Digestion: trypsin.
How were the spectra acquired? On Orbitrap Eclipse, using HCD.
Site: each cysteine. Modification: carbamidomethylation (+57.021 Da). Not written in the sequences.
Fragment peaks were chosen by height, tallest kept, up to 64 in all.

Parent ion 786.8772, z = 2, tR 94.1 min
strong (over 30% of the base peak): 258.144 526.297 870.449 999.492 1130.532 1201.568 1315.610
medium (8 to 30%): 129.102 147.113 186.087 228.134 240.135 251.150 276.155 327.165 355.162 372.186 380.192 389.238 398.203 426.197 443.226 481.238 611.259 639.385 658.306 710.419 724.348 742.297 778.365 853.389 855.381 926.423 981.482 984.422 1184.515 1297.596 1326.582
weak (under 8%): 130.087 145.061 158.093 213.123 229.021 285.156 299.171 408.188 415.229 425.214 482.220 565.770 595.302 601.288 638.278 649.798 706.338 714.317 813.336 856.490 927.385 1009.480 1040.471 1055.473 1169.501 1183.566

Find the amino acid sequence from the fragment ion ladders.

Neutral mass 1571.740 Da (precursor m/z 786.8772, 2+).

y ladder (C-terminus first), start = water + proton (19.018):
y1 147.113: +128.095 = K
y2 276.155: +129.042 = E
y3 389.238: +113.083 = L/I
y4 526.297: +137.059 = H
y5 639.385: +113.088 = L/I
y6 710.419: +71.034 = A
y7 870.449: +160.030 = C(+57.02)
y8 999.492: +129.043 = E
y9 1130.532: +131.040 = M
y10 1201.568: +71.036 = A
y11 1315.610: +114.042 = N
Going from the last y ion to the whole peptide (MH+): 257.14 = a gap that fits E + K, or R + T (order open)

b-ion ladder, read starting at the N-terminus, from a single proton (1.007):
b2 145.061: +144.054 = a gap that fits G + S (order open)
b3 258.144: +113.083 = L/I
b4 372.186: +114.042 = N
b5 443.226: +71.040 = A
b? 1184.515: +741.289 = residues not identified by this step
b? 1297.596: +113.081 = L/I
What remains between the final b ion and the whole peptide (MH+, less water)? 257.14 = a gap that fits E + K, or R + T (order open)

So far the sequence reads <gap 144.054>LNAMECALHLEK, with masses in place of the unread parts. L is written for L/I.

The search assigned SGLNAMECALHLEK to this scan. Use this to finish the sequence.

144.054: SG, 144.053 by calculation
The peptide's calculated mass is 1571.744 Da.

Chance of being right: 0.99
Marked peaks: y1-H2O at 129.102; y1-NH3 at 130.087; b2 at 145.061; y1 at 147.113; int. NA-CO at 158.093; int. NA at 186.087; int. LN at 228.134; b3-H2O at 240.135; int. LH at 251.150; b3 at 258.144; y2 at 276.155; int. GLN at 285.156; int. LNA at 299.171; b4-NH3 at 355.162; b4 at 372.186; int. HLE at 380.192; y3 at 389.238; a5 at 415.229; b5-H2O at 425.214; b5-NH3 at 426.197; b5 at 443.226; int. CALH at 482.220; y4 at 526.297; y9(2+) at 565.770; y10(2+) at 601.288; y5 at 639.385; y11-NH3(2+) at 649.798; y11(2+) at 658.306; y12-NH3(2+) at 706.338; y6 at 710.419; prec-NH3(2+) at 778.365; y7 at 870.449; y8-H2O at 981.482; y8 at 999.492; y9 at 1130.532; y10-H2O at 1183.566; b11 at 1184.515; y10 at 1201.568; b12 at 1297.596; y11 at 1315.610